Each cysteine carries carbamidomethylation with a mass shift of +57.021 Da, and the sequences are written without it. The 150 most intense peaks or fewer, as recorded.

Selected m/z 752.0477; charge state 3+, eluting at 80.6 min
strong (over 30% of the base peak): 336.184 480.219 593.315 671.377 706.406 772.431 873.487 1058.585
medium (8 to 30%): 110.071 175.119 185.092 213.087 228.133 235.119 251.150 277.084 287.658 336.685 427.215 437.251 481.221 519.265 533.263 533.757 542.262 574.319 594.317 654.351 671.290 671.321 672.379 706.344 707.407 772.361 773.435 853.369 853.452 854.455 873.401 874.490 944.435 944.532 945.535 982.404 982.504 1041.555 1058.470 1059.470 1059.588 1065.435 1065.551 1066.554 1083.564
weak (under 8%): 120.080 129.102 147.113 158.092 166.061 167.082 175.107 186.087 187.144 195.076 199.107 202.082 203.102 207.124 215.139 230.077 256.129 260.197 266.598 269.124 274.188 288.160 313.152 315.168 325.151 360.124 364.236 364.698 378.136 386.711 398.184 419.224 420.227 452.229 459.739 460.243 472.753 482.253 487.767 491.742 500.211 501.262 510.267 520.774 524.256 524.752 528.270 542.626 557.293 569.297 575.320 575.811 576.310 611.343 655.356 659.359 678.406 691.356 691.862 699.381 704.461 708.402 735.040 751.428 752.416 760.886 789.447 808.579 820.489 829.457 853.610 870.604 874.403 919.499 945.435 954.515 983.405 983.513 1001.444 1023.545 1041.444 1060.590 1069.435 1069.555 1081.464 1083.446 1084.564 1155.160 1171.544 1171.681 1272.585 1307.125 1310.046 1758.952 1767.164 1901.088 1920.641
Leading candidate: [+43.0058]-N[+0.9840]SLHLLMETLNATTPHYVR
Match probability: 0.98
PTMs: carbamylation on the N-terminus and deamidation on N1
Error: +0.0 ppm
Matched intensity: 25%
Backbone bonds with an ion: 12 of 18
Source protein: Unconventional myosin-Va (MYO5A, Q9Y4I1)
Taxon: Homo sapiens
Stretches of unproven order: N1-H4, L5-M7, L10-N11
Peak labels: imm H at 110.071; y1-NH3 at 158.092; y1 at 175.119; y2 at 274.188; y4++ at 287.658; y4++ iso1 at 288.160; y5++ at 336.184; y5++ iso1 at 336.685; y6++ at 386.711; b7++ at 427.215; y3 at 437.251; y8++ at 472.753; b8++ at 491.742; y9-H2O++ at 520.774; b9-H2O++ at 533.263; b9-NH3++ at 533.757; b9++ at 542.262; y4-NH3 at 557.293; y4 at 574.319; y4 iso1 at 575.320; y5 at 671.377; y5 iso1 at 672.379; b12++ at 691.356; b12++ iso1 at 691.862; y15 at 1758.952

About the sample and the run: The sample is from Homo sapiens. Recorded for this sample: clinical group: histologically normal; time: adult; material: frontal cortex; extract: basic reversed-phase peptide fractionation; method: basic reversed-phase fractionation, LTQ Orbitrap Elite; fraction: 21. Protease: trypsin. Fragmented using HCD.